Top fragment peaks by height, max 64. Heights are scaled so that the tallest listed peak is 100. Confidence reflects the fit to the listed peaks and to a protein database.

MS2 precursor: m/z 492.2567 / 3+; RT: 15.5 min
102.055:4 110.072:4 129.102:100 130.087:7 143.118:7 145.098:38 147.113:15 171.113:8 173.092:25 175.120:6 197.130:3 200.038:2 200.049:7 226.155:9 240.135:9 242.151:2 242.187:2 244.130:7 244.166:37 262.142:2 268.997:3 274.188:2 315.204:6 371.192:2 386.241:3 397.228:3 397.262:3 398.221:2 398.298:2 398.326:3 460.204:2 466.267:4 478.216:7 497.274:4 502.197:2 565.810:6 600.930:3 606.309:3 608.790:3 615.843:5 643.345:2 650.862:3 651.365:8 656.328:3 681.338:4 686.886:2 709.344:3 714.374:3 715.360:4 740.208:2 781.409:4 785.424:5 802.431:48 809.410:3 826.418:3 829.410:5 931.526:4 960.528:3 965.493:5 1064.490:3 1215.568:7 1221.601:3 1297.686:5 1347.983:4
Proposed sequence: LKEM[Oxidation]KDAEQAAPK
Match confidence: very high
Modified residues: oxidation on M4
Monoisotopic mass: 1473.7497 Da
Precursor error: -1.0 ppm
Intensity explained: 45%
Backbone bonds with an ion: 9 of 12
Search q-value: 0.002
Source protein: Sec translocon accessory complex subunit YajC (yajC, A0A0B7GY68)
Protein positions: 101-113
Observed mass: 1473.748 Da
Residues whose order the peaks leave open: E3-K5, E8-Q9
Ions assigned: 147.113 [y1]; 244.166 [y2]; 315.204 [y3]; 386.241 [y4]; 643.345 [y6]; 714.374 [y7]; 829.410 [y8]; 681.338 [y12^2]; 242.187 [b2]; 129.102 [y1-H2O]; 130.087 [y1-NH3]; 226.155 [y2-H2O]; 497.274 [y5-NH3]; 1215.568 [y11-H2O]; 608.790 [y11-NH3^2]; 1297.686 [y12-CH4SO]; 240.135 [internal-AAP]; 102.055 [immonium E]
Looks chimeric with: TAAVAEKPVKDTDK (3+), giving 173.092 [b2]; 244.130 [b3]; 262.142 [y2]; 478.216 [y4]; 606.309 [y5]; 802.431 [y7]

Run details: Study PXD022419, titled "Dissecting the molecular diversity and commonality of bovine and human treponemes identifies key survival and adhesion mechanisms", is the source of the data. Recorded for this sample: organism: Treponema phagedenis; material: cell pellet. Protein digestion was performed with trypsin. Run on Q Exactive.